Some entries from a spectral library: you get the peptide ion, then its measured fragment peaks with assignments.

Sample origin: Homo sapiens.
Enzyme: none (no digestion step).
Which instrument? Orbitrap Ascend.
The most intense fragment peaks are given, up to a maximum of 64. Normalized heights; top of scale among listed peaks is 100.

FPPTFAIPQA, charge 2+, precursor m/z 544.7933
115.087 10
120.081 20 immonium F
132.102 2
136.076 8
182.081 2
188.071 2
198.124 6 internal PQ-CO
199.181 3
200.103 10 y2-H2O
201.087 8 y2-NH3
217.134 9 a2
218.114 8 y2
219.149 15
226.119 56 internal PQ
235.144 11
245.128 4 b2
245.186 2
247.144 2
263.139 8
278.151 6 internal PPT-H2O
296.161 9 internal PPT
298.140 33 y3-NH3
313.188 3
315.167 95 y3
328.165 3
399.203 3
415.234 3 a4
417.214 11 internal PTFA
425.218 4 b4-H2O
428.251 3 y4
443.230 11 b4
486.273 5
514.266 23 internal PPTFA
514.373 3
530.297 7 internal PTFAI
562.302 2 a5
590.300 6 b5
599.356 10
613.440 11
616.316 3
627.351 35 internal PPTFAI
633.338 6 a6
643.325 4 b6-H2O
659.360 3
661.335 29 b6
694.425 2
712.437 22
728.468 4
729.399 7 y7-H2O
731.384 10
746.424 34 a7
756.408 15 b7-H2O
774.419 100 b7
816.475 3
825.521 15
827.439 3 y8-NH3
842.511 34
844.469 18
871.475 3 b8
957.557 6
988.584 2
989.581 13
999.537 2 b9
1088.694 7
Estimated confidence: firm

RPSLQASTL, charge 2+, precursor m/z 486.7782
111.044 9
120.081 17
129.102 15
132.102 15 y1
133.032 8
133.086 19
150.059 14
155.071 8
157.097 15
166.087 8
169.134 14
171.077 8
173.081 13
185.092 13
197.129 7
212.104 7
215.140 7 y2-H2O
219.134 16
231.171 10
233.150 30 y2
254.162 11 b2
284.161 35
311.172 10
327.191 12 b6^2+
341.194 11 b3
346.709 12
381.710 10
393.210 74
421.262 9
423.219 23
427.304 18
443.244 7
454.279 18 b4
455.248 44
469.228 38
545.320 16
582.337 58 b5
594.296 8
611.314 51
625.381 26 a6
644.390 12
653.374 78 b6
665.360 8
691.341 23
708.370 70
712.411 13 a7
713.443 38
722.398 58 b7-H2O
740.405 45 b7
741.423 33
743.410 10
753.412 19
755.415 13
779.441 65
788.439 15
812.515 64
813.459 12 a8
823.439 55 b8-H2O
841.451 64 b8
928.431 24
936.526 55
954.535 11
971.606 100
973.437 9
Estimated confidence: firm

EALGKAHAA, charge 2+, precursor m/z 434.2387
110.071 13 immonium H
129.102 12
136.076 4
152.071 2
155.082 25
157.134 4
161.092 12 y2
173.092 31 a2
181.109 3 internal AH-CO
183.077 15 b2-H2O
192.077 2
199.108 2
201.087 15 b2
209.104 19 internal AH
226.155 2
239.151 2
254.156 2
268.166 2
275.677 2
280.141 5 y3-H2O
289.675 6
296.161 3 b3-H2O
298.151 21 y3
298.680 2
299.208 2 internal LGK
325.196 2
354.194 3 b7^2+
366.225 9
369.189 15 y4
370.245 2 internal ALGK
371.240 8
394.220 17 internal GKAH
408.235 2 internal KAHA
437.262 2
447.248 2
465.257 25
479.308 9
483.267 2
497.284 8 y5
507.304 10
534.304 8
536.296 3
550.348 4
552.315 11 b6-H2O
554.305 100 y6
572.341 5
573.315 3
578.343 13
649.378 2
661.380 66
667.321 2
667.390 92 y7
667.461 2
679.390 3 a7
689.375 85 b7-H2O
707.385 4 b7
732.416 12
738.426 19 y8
750.426 6 a8
760.410 16 b8-H2O
778.421 17 b8
831.448 4
849.459 100
867.469 22 p
Estimated confidence: firm